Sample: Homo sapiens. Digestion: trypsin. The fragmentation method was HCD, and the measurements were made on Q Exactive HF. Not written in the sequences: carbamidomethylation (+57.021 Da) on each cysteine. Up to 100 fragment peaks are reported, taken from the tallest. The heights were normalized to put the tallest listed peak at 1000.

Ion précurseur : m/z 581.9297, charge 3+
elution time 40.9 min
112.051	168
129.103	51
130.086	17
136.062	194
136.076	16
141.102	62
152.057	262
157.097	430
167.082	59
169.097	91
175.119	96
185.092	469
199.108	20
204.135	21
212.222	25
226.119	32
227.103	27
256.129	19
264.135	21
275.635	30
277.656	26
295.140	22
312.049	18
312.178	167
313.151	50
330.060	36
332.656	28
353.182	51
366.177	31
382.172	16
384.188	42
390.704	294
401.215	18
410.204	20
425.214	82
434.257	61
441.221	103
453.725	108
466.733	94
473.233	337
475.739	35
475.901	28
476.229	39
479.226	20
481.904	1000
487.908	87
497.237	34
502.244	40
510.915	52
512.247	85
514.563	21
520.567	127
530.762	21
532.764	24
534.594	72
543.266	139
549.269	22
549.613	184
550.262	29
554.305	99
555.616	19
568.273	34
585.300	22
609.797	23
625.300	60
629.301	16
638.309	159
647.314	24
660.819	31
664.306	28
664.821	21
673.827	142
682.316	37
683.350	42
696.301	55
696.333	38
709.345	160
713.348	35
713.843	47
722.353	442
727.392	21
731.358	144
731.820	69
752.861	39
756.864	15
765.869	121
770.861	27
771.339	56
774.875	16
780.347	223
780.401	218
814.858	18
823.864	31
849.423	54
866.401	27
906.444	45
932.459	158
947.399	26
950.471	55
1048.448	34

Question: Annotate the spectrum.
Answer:
175.119: y1
312.178: y2
441.221: y3
554.305: y4
277.656: y4++
683.350: y5
780.401: y6
390.704: y6++
947.399: y7
1048.448: y8
696.301: y12++
731.820: y13++
780.347: y14++
520.567: y14+++
823.864: y15++
185.092: b2
353.182: b4
410.204: b5
497.237: b6
568.273: b7
696.333: b8
849.423: y7-H3PO4
425.214: y7-H3PO4++
950.471: y8-H3PO4
475.739: y8-H3PO4++
647.314: y12-H3PO4++
731.358: y14-H3PO4++
771.339: y14-H2O++
774.875: y15-H3PO4++
814.858: y15-H2O++
167.082: b2-H2O
264.135: b3-H2O
479.226: b6-H2O
550.262: b7-H2O
866.401: b10-H3PO4
157.097: a2
549.269: precursor-H3PO4+++
226.119: internal PAG
256.129: internal SPA
313.151: internal SPAG
384.188: internal PAGSA
512.247: internal PAGSAQ

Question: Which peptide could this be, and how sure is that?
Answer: PSPAGSAQTS(ph)PELEHR [high, 99%]